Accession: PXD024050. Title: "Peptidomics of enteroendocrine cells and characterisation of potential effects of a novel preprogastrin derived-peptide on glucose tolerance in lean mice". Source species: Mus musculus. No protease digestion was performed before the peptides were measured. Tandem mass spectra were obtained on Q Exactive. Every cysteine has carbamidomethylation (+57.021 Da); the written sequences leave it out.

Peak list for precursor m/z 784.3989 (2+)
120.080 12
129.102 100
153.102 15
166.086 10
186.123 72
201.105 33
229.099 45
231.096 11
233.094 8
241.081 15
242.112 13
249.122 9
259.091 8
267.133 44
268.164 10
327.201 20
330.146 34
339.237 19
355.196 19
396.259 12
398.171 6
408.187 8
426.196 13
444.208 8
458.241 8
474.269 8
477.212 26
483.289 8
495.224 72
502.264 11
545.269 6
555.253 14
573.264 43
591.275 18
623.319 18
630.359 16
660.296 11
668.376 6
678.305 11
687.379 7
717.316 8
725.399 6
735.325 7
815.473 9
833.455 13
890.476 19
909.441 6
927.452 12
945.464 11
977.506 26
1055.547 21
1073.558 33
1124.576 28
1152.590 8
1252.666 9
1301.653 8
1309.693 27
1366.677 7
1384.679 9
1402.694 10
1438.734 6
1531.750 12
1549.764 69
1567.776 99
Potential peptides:
* EEGKFSGPLKPMTF, 0.99
Modifications: none
Chemical formula: C72H110N16O21S
Calculated mass: 1566.7752 Da
Error: +5.1 ppm
Bonds covered: 12 of 13
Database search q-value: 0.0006
Fragment annotation:
* 120.080 = immonium F
* 166.086 = y1
* 186.123 = int(GK)
* 201.105 = int(PM-CO)
* 229.099 = int(PM)
* 231.096 = a2
* 233.094 = int(MT)
* 241.081 = b2-H2O
* 242.112 = int(SGP)
* 249.122 = y2-H2O
* 259.091 = b2
* 267.133 = y2
* 268.164 = int(GPL)
* 330.146 = int(PMT)
* 339.237 = int(PLK)
* 355.196 = int(SGPL)
* 396.259 = int(GPLK)
* 398.171 = y3
* 426.196 = b4-H2O
* 444.208 = b4
* 458.241 = int(KPMT)
* 477.212 = y4-H2O
* 495.224 = y4
* 573.264 = b5-H2O
* 591.275 = b5
* 623.319 = y5
* 660.296 = b6-H2O
* 668.376 = int(PLKPMT)
* 678.305 = b6
* 717.316 = b7-H2O
* 735.325 = b7
* 833.455 = y7
* 890.476 = y8
* 927.452 = b9-H2O
* 945.464 = b9
* 977.506 = y9
* 1055.547 = b10-H2O
* 1073.558 = b10
* 1124.576 = y10
* 1152.590 = b11-H2O
* 1252.666 = y11
* 1301.653 = b12
* 1309.693 = y12
* 1384.679 = b13-H2O
* 1402.694 = b13
* 1438.734 = y13
* 1567.776 = precursor